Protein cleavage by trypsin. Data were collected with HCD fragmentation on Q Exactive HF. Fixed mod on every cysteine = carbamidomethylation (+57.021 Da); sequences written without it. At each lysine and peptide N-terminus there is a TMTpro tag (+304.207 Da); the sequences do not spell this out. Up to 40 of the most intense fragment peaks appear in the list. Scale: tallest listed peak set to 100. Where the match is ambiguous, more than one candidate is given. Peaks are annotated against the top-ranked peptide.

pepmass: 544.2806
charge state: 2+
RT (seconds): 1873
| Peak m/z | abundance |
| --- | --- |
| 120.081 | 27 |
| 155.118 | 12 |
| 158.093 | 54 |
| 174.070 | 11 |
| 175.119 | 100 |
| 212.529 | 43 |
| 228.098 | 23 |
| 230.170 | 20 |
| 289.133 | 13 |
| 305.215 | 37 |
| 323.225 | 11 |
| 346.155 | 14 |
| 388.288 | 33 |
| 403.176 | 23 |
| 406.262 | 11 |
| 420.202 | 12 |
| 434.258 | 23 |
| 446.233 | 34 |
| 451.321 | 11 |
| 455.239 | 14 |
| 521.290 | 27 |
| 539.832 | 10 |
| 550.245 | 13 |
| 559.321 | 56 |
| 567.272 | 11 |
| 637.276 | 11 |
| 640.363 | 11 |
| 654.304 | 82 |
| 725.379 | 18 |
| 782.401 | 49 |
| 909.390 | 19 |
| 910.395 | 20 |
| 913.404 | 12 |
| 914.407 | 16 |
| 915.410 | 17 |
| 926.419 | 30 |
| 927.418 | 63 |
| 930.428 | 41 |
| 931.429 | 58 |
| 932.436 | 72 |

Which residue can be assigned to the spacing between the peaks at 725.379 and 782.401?
Gap: 57.022 | Match: glycine (G) | Residue mass: 57.021

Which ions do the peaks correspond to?
immonium F = 120.081 | y1-NH3 = 158.093 | y1 = 175.119 | y2-NH3 = 289.133 | tag ion = 305.215 | y3-NH3 = 346.155 | y4-NH3 = 403.176 | a1 = 406.262 | y4 = 420.202 | b1 = 434.258 | b2 = 521.290 | y5-NH3 = 550.245 | y5 = 567.272 | y6-NH3 = 637.276 | a3 = 640.363 | y6 = 654.304 | b4 = 725.379 | b5 = 782.401

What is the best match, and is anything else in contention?
ESFGGMR (0.99)

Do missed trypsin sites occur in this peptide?
The peptide contains none.

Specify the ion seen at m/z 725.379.
Peak m/z 725.379 -> b4: the first 4 residues (ESFG), charge 1+.

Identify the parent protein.
Cleavage and polyadenylation specificity factor subunit 1 (Cpsf1, Q9EPU4), residues 1287 to 1293.

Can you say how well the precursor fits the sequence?
A theoretical m/z of 544.2799 puts the error at +1.3 ppm.